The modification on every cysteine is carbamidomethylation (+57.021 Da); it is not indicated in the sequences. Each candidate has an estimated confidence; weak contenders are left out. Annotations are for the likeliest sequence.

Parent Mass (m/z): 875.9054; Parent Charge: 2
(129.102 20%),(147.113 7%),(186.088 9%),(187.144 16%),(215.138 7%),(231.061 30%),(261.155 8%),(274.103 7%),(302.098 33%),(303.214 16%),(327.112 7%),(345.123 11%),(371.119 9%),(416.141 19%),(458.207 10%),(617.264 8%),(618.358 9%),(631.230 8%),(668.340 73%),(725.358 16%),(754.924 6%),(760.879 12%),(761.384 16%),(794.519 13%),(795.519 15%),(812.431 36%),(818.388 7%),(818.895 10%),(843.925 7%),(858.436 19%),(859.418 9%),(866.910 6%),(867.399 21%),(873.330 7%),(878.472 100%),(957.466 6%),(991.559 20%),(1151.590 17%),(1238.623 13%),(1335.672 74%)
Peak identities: 147.113 = y1 +K | 303.214 = y2 +R | 618.358 = y5 +SID | 878.472 = y7 +PY | 991.559 = y8 +L | 1151.590 = y9 +C | 1238.623 = y10 +S | 1335.672 = y11 +P | 668.340 = y11^2+ | 725.358 = y12^2+ +N | 760.879 = y13^2+ +A | 818.388 = y14^2+ +D | 231.061 = b2 +DD | 302.098 = b3 +A | 416.141 = b4 +N | 129.102 = y1-18 | 274.103 = a3 | 866.910 = prec-18^2+ | 867.399 = prec-17^2+ | 186.088 = internal AN | 327.112 = internal PSC-18 | 345.123 = internal PSC | 458.207 = internal PSCL | 761.384 = y13^2+ isotope | 818.895 = y14^2+ isotope
Plausible peptides:
* DDANPSCLPYSIDRK (99%)
Mods: only the fixed ones; Monoisotopic mass: 1749.7992 Da; Precursor error: -1.7 ppm; Bond coverage: 11 of 14; Neutral mass: 1749.796 Da; Order taken from the database: P9-Y10, S11-D13

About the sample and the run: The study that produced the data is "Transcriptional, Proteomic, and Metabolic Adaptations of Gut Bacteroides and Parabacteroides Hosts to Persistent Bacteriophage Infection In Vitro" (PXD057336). Pellets and lyophilized supernatants were lysed in SDS/TEAB, reduced with DTT, alkylated with IAA and trypsin-digested on S-Trap columns. 1D nanoLC-MS/MS ran on a 75 cm C18 column with a 140 min gradient on an Orbitrap Exploris 480, top-15 DDA. Proteins were cut into peptides with trypsin. The peptide ions were fragmented by HCD; the mass spectrometer was Orbitrap Exploris 480.